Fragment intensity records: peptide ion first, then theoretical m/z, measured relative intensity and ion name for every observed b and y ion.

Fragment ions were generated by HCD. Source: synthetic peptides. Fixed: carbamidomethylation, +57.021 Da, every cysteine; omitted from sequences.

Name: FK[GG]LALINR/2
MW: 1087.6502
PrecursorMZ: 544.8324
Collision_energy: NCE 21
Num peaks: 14
175.119 5 y1
289.162 16 y2
390.214 50 b2
402.246 15 y3
471.298 15 y7++
503.298 25 b3
515.330 19 y4
574.335 12 b4
586.367 46 y5
687.419 11 b5
699.451 100 y6
800.503 10 b6
914.546 2 b7
941.589 2 y7

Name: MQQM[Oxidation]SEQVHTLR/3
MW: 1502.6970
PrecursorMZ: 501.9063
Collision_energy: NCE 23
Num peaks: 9
260.106 48 b2
263.658 4 y4++
388.165 4 b3
389.251 9 y3
485.259 13 y8++
526.310 13 y4
558.777 30 y9++
622.806 100 y10++
686.836 17 y11++

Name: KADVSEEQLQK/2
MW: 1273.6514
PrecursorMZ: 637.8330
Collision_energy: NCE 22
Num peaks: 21
147.113 35 y1
200.139 30 b2
275.171 29 y2
315.166 43 b3
388.255 12 y3
414.235 43 b4
444.209 8 b8++
500.751 14 b9++
501.267 14 b5
516.314 31 y4
630.309 29 b6
645.357 24 y5
759.352 25 b7
774.399 18 y6
861.431 79 y7
887.411 26 b8
960.500 48 y8
1000.495 46 b9
1075.527 67 y9
1128.553 56 b10
1146.564 100 y10

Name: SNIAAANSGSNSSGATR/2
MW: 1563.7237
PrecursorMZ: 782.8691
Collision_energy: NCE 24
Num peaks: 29
175.119 4 y1
202.082 51 b2
276.167 11 y2
315.166 55 b3
347.204 3 y3
386.203 39 b4
404.225 9 y4
457.241 31 b5
491.257 7 y5
528.278 31 b6
554.753 3 y12++
578.289 7 y6
590.271 3 y13++
625.790 11 y14++
642.321 6 b7
682.332 20 y15++
692.332 11 y7
729.353 11 b8
779.364 8 y8
836.386 47 y9
873.406 3 b10
923.418 51 y10
1037.461 81 y11
1108.498 100 y12
1161.513 5 b13
1179.535 86 y13
1250.572 62 y14
1289.572 4 b15
1363.656 3 y15